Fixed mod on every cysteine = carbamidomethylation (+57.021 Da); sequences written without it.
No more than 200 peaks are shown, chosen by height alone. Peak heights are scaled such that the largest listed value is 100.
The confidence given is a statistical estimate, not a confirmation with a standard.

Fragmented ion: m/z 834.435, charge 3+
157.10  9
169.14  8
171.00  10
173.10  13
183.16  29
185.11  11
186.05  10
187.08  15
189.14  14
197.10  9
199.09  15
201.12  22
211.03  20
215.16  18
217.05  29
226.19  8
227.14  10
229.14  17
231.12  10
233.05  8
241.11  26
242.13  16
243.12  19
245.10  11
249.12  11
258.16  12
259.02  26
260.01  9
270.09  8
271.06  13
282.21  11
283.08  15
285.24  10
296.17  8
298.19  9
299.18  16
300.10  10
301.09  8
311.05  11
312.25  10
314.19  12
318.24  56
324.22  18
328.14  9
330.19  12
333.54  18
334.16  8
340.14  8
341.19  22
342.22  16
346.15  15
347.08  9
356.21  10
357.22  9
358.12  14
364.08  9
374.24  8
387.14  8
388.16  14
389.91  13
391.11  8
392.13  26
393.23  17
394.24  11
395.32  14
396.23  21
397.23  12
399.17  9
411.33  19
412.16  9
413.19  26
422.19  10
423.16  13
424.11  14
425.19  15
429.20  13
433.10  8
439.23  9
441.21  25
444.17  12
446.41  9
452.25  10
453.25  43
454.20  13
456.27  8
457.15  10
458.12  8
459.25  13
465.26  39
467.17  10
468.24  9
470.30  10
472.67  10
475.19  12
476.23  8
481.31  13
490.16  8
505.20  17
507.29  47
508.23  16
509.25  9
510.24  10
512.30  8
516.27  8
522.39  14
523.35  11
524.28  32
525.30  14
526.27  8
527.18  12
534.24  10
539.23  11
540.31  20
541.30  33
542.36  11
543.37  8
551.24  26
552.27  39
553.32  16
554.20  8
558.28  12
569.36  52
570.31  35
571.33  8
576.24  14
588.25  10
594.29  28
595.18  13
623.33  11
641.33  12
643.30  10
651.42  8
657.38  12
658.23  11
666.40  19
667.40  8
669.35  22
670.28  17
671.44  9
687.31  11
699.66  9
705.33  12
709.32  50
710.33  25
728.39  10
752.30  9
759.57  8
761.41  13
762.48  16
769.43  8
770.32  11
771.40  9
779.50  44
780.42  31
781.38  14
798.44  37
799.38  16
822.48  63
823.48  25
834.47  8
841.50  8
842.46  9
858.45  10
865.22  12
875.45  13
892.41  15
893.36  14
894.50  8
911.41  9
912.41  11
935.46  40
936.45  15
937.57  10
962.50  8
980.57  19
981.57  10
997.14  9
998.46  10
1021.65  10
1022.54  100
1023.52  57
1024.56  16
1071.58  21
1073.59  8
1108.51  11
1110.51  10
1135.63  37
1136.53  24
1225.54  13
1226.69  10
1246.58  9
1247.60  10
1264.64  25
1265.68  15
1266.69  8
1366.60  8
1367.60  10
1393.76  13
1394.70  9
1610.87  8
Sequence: QGLNGVPILSEEELSLLDEFYK[+8.0142] - secure, 99%
PTMs: a heavy SILAC label on K22
Calculated mass: 2500.2828 Da
Protein's organism: Homo sapiens
Ions assigned: [(318.24, "y2"), (465.26, "y3"), (594.29, "y4"), (709.32, "y5"), (822.48, "y6"), (935.46, "y7"), (1022.54, "y8"), (1135.63, "y9"), (1264.64, "y10"), (1393.76, "y11"), (299.18, "b3"), (413.19, "b4"), (470.30, "b5"), (569.36, "b6"), (666.40, "b7"), (779.50, "b8"), (1108.51, "b11"), (1366.60, "b13"), (1247.60, "y10-NH3"), (169.14, "b2-NH3"), (396.23, "b4-NH3"), (452.25, "b5-H2O"), (453.25, "b5-NH3"), (552.27, "b6-NH3"), (761.41, "b8-H2O"), (962.50, "b10-NH3"), (541.30, "a6"), (454.20, "b5-NH3 isotope"), (553.32, "b6-NH3 isotope"), (595.18, "y4 isotope"), (667.40, "b7 isotope"), (710.33, "y5 isotope"), (823.48, "y6 isotope"), (936.45, "y7 isotope"), (1023.52, "y8 isotope"), (1136.53, "y9 isotope"), (1265.68, "y10 isotope"), (1394.70, "y11 isotope")]

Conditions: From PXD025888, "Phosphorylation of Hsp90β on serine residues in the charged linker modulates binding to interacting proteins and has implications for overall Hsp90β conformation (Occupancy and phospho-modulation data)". This sample is of Homo sapiens origin. These spectra were measured on Orbitrap Fusion. MS2 resolution: low (0.5 m/z tolerance).